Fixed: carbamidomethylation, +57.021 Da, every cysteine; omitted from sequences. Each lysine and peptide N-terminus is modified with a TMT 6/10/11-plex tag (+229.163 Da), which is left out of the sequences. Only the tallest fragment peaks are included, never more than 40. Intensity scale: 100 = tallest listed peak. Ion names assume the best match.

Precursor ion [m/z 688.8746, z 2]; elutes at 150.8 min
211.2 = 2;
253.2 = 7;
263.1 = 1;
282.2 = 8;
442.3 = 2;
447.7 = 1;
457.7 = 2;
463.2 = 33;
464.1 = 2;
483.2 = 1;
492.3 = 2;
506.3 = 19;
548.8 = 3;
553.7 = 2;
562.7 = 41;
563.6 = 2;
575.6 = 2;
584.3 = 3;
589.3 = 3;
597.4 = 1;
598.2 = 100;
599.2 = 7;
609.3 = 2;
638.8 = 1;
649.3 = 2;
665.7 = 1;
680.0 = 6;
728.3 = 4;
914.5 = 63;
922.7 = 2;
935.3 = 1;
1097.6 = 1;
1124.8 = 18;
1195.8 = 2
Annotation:
* 253.2 = y2
* 463.2 = y4
* 464.1 = y4 iso1
* 506.3 = b8++
* 649.3 = y5
* 680.0 = parent-H2O++
* 728.3 = b6
* 914.5 = b7
* 1124.8 = b9
* 1195.8 = b10
Sequence: LVGGGDWPIAY, probability 0.99
Chemical formula: C63[13C]4H98N13[15N]O17; Intensity explained: 45%; Bonds covered: 5 of 10; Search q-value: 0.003; Source protein: ubiquitinyl hydrolase 1 (PAPYR_3697, A0ABQ8UU85); Location: 532-542; Termini: one end was not made by the enzyme; Order not shown by the fragments: L1-D6

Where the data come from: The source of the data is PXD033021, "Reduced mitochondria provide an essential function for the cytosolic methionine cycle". Source species: Paratrimastix pyriformis. Protein digestion was performed with trypsin. Mass spectrometer Orbitrap Fusion, fragmentation CID. Fragment m/z values are accurate only to about 0.5.